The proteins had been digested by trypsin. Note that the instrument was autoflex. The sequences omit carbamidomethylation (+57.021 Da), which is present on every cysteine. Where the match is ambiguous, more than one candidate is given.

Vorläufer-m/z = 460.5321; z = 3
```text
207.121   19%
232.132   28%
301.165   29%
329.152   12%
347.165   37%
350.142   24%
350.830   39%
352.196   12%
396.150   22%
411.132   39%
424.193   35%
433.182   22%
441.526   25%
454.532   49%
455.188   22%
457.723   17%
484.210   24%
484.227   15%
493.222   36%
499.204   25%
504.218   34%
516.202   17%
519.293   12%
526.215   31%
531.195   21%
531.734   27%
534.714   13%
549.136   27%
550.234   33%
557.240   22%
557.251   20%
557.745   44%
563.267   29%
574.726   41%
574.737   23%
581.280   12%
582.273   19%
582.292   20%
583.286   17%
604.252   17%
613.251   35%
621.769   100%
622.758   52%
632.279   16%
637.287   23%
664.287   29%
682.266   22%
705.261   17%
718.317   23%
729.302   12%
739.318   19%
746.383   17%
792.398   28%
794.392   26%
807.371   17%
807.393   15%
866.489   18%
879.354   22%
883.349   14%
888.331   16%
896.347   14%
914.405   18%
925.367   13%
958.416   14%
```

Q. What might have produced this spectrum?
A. HEECSRPHN(deam)GR (prob. 98%)

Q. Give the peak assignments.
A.
- y3, 347.165
- y4, 484.227
- y5, 581.280
- y9^2, 557.251
- y10^2, 621.769
- b3, 396.150
- b9^2, 574.726
- y7-17, 807.393
- y8-17^2, 484.210
- y10-17^2, 613.251
- b7-17, 879.354
- precursor-18^3, 454.532

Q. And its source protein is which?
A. THO complex subunit 6 (THOC6, Q86W42), residues 211 to 221.

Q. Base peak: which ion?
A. m/z 621.769 is assigned as y10^2, that is, the last 10 residues (EECSRPHNGR), charge 2+.